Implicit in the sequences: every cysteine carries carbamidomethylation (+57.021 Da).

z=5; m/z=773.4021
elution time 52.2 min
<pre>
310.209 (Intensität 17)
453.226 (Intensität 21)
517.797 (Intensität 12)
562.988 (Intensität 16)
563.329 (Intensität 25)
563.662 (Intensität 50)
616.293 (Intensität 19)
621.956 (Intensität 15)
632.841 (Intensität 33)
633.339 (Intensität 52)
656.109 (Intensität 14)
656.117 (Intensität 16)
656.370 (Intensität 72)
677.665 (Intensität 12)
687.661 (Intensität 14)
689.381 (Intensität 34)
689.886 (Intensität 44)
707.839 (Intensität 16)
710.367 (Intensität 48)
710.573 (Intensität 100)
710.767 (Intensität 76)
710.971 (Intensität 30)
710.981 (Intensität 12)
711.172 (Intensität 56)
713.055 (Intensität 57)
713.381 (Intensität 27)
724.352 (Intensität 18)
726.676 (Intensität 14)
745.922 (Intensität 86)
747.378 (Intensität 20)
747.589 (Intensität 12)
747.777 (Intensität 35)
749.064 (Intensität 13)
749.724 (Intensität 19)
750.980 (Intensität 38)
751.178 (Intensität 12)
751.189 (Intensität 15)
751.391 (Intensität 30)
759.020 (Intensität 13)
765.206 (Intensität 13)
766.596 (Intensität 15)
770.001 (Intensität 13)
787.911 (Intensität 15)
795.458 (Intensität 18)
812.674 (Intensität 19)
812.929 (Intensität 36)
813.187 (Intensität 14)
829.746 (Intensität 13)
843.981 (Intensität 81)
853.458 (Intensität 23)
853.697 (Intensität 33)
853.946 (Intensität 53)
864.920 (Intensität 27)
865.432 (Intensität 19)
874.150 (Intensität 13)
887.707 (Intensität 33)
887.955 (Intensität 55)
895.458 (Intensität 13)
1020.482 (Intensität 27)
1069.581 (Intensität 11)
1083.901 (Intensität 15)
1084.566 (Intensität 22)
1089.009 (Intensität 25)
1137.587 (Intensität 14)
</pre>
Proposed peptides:
* IW(ox)HYTFYTDLRVDPSEHPVLLTEAPLNPRPNR [30%]
* IWH(ox)YTFYTDLRVDPSEHPVLLTEAPLNPRPNR [5%]
* none of these [65%]
Localization is not certain.
Neutral mass: 3861.974 Da
Labelled peaks (top candidate):
517.797 → y9^2
632.841 → y11^2
689.381 → y12^2
745.922 → y13^2
795.458 → y14^2
843.981 → y15^2
562.988 → y15^3
713.055 → y19^3
751.391 → y20^3
874.150 → y23^3
1137.587 → y29^3
710.367 → y30^5
453.226 → b3
616.293 → b4
1020.482 → b16^2
1089.009 → b17^2
770.001 → p-17^5
689.886 → y12^2 iso1
710.573 → y30^5 iso1
710.767 → y30^5 iso2
710.971 → y30^5 iso3

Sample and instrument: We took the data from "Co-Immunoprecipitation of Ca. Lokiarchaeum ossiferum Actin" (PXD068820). Material from Candidatus Lokiarchaeum ossiferum was analysed. Sample details: material: formaldehyde-crosslinked cell lysate; treatment: anti-Lokiactin antibody pull-down; extract: immunoprecipitation, on-bead digest. Proteolysis was carried out with trypsin. MS used: timsTOF HT.